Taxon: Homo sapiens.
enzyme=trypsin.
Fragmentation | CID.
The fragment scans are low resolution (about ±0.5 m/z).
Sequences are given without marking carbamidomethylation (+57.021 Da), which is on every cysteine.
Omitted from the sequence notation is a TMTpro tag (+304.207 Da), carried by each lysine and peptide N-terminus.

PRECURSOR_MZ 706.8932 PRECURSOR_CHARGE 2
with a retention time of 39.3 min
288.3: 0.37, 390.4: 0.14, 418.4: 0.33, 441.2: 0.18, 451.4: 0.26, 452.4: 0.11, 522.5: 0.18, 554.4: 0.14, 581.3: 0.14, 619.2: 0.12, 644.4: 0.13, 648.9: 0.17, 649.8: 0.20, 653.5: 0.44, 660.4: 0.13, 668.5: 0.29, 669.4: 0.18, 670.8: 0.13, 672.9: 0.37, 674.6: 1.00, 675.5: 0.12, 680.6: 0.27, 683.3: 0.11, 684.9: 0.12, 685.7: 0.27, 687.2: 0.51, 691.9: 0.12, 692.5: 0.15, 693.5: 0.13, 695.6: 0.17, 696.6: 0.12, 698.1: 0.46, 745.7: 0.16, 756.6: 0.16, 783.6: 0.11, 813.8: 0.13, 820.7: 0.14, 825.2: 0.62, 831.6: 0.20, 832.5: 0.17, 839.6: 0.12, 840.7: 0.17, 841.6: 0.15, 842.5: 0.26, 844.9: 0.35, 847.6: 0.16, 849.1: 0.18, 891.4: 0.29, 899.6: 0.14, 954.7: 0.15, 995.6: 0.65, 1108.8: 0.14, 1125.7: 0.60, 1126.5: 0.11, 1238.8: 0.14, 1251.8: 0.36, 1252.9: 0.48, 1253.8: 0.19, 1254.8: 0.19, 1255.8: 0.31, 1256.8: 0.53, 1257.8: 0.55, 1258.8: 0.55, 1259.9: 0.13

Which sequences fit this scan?
LYSSSGPELR
Match confidence: firm, 99%

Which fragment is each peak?
- 288.3: y(2)
- 390.4: a(1)
- 418.4: b(1)
- 554.4: y(5)-NH3
- 581.3: b(2)
- 668.5: b(3)
- 698.1: parent-H2O(2+)
- 832.5: y(8)
- 842.5: b(5)
- 899.6: b(6)
- 995.6: y(9)
- 1125.7: b(8)
- 1126.5: b(8) isotope
- 1238.8: b(9)

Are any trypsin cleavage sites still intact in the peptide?
None.